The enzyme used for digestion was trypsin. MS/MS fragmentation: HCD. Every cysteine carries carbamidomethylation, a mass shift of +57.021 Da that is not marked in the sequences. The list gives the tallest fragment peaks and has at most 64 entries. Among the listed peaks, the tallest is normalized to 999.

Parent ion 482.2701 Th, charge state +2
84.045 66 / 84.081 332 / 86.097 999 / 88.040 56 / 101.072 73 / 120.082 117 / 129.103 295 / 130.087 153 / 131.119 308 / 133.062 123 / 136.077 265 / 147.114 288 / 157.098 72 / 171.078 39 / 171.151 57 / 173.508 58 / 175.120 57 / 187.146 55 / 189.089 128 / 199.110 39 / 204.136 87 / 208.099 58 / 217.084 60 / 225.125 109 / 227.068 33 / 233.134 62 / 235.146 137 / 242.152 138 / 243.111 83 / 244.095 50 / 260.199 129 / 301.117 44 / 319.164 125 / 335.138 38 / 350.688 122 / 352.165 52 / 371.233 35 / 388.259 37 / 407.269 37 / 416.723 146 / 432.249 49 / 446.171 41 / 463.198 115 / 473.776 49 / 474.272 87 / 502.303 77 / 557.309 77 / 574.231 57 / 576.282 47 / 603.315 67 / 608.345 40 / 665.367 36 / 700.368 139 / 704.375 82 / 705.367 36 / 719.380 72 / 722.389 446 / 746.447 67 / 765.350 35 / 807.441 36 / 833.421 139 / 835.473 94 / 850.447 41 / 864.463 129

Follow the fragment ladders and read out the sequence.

The precursor sits at m/z 482.2701 with charge 2+, so the neutral mass is 962.526 Da.

y series (read from the C-terminus; start 19.018, water plus a proton):
y1 147.114: +128.096 = K
y2 260.199: +113.085 = L/I
y3 388.259: +128.060 = Q
y4 502.303: +114.044 = N
y5 665.367: +163.064 = Y
y6 722.389: +57.022 = G
y7 850.447: +128.058 = Q
Remainder from the last y ion to MH+: 113.09 = L/I

b ladder, read from the N-terminal end, beginning with a proton (1.007):
b2 242.152: +241.145 = a gap (could be L/I + Q, in either order)
b? 576.282: +334.130 = an unread stretch
From: last b ion; to: whole peptide (MH+ - H2O); difference: 369.24 = an unread stretch

The peptide assignment is LQGYNQIK, for which the calculated mass is 962.519 Da. Note that the steps do not separate L from I.

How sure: 99%
Annotated peaks:
147.114: y1
260.199: y2
388.259: y3
502.303: y4
665.367: y5
722.389: y6
850.447: y7
242.152: b2
576.282: b5
129.103: y1-H2O
130.087: y1-NH3
371.233: y3-NH3
705.367: y6-NH3
833.421: y7-NH3
225.125: b2-NH3
243.111: internal NQ
335.138: internal GYN
463.198: internal QGYN
84.045: imm. Q-NH3
84.081: imm. K-NH3
86.097: imm. L/I
101.072: imm. Q
136.077: imm. Y